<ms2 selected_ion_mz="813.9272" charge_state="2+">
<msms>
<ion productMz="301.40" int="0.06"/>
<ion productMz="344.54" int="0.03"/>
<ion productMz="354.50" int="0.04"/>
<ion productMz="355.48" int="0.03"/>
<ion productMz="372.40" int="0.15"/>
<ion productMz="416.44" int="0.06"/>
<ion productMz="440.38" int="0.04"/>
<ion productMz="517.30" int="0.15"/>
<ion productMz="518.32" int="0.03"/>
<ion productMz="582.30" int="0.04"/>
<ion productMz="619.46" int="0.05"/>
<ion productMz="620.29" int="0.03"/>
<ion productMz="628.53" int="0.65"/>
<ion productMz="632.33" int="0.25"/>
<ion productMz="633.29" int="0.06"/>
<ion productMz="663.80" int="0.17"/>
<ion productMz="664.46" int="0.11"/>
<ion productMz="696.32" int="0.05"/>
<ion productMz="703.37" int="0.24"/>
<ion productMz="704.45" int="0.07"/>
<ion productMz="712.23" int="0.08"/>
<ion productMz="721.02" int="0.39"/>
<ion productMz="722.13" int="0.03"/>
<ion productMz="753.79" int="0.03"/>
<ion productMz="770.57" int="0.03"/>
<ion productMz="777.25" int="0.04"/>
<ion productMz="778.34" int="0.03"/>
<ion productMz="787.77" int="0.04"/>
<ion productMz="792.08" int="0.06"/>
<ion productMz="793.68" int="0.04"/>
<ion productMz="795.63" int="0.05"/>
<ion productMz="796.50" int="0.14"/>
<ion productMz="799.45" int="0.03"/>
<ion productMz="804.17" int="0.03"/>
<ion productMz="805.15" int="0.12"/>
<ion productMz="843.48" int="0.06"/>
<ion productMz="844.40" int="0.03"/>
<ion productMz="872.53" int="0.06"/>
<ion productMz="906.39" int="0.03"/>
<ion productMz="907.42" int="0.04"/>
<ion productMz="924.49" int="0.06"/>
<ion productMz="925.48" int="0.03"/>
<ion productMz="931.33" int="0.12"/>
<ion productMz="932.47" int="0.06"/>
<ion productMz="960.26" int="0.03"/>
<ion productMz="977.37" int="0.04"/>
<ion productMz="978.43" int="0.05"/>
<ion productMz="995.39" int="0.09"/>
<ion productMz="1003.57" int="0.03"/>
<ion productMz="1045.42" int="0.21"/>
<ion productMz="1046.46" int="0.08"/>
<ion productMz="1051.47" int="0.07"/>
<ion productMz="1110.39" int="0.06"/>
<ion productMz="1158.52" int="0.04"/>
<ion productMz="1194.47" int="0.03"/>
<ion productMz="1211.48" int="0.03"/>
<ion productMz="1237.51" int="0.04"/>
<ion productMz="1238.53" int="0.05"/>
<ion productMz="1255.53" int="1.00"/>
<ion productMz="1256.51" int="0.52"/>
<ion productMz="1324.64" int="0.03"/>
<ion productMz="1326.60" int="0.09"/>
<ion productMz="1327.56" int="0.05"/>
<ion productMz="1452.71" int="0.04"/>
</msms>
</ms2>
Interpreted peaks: b4 at 372.40 | y4 at 517.30 | y4 isotope at 518.32 | b6 at 582.30 | y11^2+ at 628.53 | y5 at 632.33 | y5 isotope at 633.29 | y12^2+ at 663.80 | b7 at 696.32 | y6 at 703.37 | y6 isotope at 704.45 | y13^2+ at 721.02 | y7-NH3 at 799.45 | precursor-H2O^2+ at 805.15 | b9-H2O at 906.39 | b9-NH3 at 907.42 | b9 at 924.49 | b9 isotope at 925.48 | y8 at 931.33 | y8 isotope at 932.47 | b10-H2O at 977.37 | b10-NH3 at 978.43 | b10 at 995.39 | y9 at 1045.42 | y9 isotope at 1046.46 | b11 at 1110.39 | y10 at 1158.52 | b12-NH3 at 1194.47 | b12 at 1211.48 | y11-H2O at 1237.51 | y11-NH3 at 1238.53 | y11 at 1255.53 | y11 isotope at 1256.51 | b13 at 1324.64 | y12 at 1326.60 | y12 isotope at 1327.56 | b14 at 1452.71
Assignment: SVNAPINDLADTLQR (secure)
Mods: none | Elemental formula: C68H115N21O25 | Calculated mass: 1625.8373 Da | Error: +1.6 ppm | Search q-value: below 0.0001 | Precursor neutral mass: 1625.840 Da

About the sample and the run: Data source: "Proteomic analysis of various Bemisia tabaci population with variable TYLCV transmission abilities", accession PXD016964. Organism(s): Bemisia tabaci. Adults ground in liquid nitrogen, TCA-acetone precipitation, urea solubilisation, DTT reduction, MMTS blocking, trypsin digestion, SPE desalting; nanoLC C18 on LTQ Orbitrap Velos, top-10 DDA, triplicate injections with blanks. Cleavage enzyme: trypsin. The measurements were made on LTQ Orbitrap Velos. MS2 resolution: low (0.5 m/z tolerance).